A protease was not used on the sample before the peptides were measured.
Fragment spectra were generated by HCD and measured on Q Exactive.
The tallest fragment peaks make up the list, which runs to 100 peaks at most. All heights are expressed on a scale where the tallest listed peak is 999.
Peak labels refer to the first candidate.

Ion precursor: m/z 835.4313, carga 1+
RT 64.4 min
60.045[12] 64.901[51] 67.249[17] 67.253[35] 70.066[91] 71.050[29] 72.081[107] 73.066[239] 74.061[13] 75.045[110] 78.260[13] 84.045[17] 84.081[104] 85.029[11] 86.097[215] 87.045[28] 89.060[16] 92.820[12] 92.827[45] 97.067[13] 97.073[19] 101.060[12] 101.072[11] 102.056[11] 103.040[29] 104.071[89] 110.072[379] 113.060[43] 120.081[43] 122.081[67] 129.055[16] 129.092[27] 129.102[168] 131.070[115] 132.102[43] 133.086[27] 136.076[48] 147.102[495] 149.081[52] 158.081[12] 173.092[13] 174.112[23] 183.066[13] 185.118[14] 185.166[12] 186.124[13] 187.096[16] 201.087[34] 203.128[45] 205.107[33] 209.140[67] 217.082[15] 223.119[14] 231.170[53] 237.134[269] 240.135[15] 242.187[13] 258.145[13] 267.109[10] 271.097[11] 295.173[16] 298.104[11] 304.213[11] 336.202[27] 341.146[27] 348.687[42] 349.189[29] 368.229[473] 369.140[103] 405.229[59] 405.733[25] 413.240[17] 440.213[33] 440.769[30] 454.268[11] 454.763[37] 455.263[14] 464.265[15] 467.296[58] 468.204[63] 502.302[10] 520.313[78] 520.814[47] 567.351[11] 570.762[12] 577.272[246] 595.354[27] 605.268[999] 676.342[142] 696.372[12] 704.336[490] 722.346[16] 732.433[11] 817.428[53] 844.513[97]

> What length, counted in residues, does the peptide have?
8 residues.

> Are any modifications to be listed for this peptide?
Yes. Modification entry: cyclisation to pyroglutamate on the N-terminus.

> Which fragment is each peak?
132.102: y1+ +L
231.170: y2+ +V
368.229: y3+ +H
467.296: y4+ +V
595.354: y6+ +GA
298.104: b3+ +(pyro)-QEG
369.140: b4+ +A
468.204: b5+ +V
605.268: b6+ +H
704.336: b7+ +V
84.045: a1+
341.146: a4+
440.213: a5+
577.272: a6+
676.342: a7+
209.140: internal-VH-CO
237.134: internal-VH
336.202: internal-VHV
72.081: imm V
86.097: imm L/I
101.072: imm Q
102.056: imm E
110.072: imm H

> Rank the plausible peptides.
(pyro)-QEGAVHVL
Probability: 0.99